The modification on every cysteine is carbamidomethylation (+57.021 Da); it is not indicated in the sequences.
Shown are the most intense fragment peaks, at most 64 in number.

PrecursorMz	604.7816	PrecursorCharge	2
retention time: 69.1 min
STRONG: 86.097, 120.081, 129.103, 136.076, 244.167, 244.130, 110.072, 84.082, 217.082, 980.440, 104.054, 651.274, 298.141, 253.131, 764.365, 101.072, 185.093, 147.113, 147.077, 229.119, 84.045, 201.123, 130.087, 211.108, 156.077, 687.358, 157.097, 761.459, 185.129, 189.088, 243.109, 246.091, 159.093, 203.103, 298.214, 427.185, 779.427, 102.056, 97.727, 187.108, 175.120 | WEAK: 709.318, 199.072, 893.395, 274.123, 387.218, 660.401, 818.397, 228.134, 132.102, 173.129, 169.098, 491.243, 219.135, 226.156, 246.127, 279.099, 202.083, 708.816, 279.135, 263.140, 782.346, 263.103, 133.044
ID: [+42.0106]-SVSEICENTK (firm, 99%)
Calculated mass: 1207.5391 Da | Explained intensity: 37% | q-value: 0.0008 | Protein: Katanin p60 ATPase-containing subunit A1 (KATNA1, A7RMS0) | Species: Nematostella vectensis | Order not fixed by the main ion series: S1-V2, E7-T9
Fragment annotation:
| m/z | ion |
|---|---|
| 84.05 | E-H2O immonium |
| 84.08 | K-NH3 immonium |
| 86.10 | L/I immonium |
| 102.06 | a1 |
| 129.10 | y1-H2O |
| 130.09 | y1-NH3 |
| 133.04 | C(cam) immonium |
| 147.11 | y1 |
| 201.12 | a2 |
| 211.11 | b2-H2O |
| 229.12 | b2 |
| 298.14 | b3-H2O |
| 427.19 | b4-H2O |
| 491.24 | y4 |
| 651.27 | y5 |
| 764.37 | y6 |
| 893.40 | y7 |
| 980.44 | y8 |

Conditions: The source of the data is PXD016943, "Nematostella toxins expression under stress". The sample under study is from Nematostella vectensis. Sample details: material: whole polyps (3 females pooled); strain: North Carolina population; treatment: control (20 °C, normal conditions). Digestion: trypsin. Measured on Q Exactive (HCD).